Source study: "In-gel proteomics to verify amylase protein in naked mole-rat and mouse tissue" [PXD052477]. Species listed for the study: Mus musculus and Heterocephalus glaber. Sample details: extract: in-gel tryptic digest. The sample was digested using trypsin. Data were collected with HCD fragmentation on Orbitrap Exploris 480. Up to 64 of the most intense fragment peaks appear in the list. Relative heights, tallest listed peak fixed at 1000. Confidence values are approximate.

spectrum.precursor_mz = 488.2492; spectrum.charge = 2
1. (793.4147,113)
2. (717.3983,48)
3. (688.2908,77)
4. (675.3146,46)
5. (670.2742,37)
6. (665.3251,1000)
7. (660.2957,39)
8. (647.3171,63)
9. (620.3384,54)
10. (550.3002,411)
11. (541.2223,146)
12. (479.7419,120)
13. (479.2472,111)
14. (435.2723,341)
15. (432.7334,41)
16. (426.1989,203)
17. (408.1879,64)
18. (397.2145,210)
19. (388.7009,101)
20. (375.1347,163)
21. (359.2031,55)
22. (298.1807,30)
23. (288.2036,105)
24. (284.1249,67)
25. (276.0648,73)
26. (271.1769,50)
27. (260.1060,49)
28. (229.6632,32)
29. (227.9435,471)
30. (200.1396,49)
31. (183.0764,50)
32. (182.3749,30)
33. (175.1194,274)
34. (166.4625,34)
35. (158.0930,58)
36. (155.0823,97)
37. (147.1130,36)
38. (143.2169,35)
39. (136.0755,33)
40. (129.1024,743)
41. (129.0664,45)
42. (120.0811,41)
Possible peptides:
1. [Gln->pyro-Glu]-QAKDDFLR | confident
Formula: C43H66N12O14
Calculated monoisotopic mass: 974.4821 Da
Mass error: +1.7 ppm
Measured neutral mass: 974.484 Da
Fragment annotation: 120.08 = Imm-F | 155.08 = a2 | 158.09 = y1-NH3 | 175.12 = y1 | 183.08 = b2 | 200.14 = AK internal | 271.18 = y2-NH3 | 288.20 = y2 | 388.70 = y6-NH3 2+ | 397.21 = y6 2+ | 408.19 = b4-H2O | 426.20 = b4 | 432.73 = y7 2+ | 435.27 = y3 | 479.25 = parent-H2O 2+ | 541.22 = b5 | 550.30 = y4 | 647.32 = y5-H2O | 660.30 = a6 | 665.33 = y5 | 688.29 = b6 | 793.41 = y6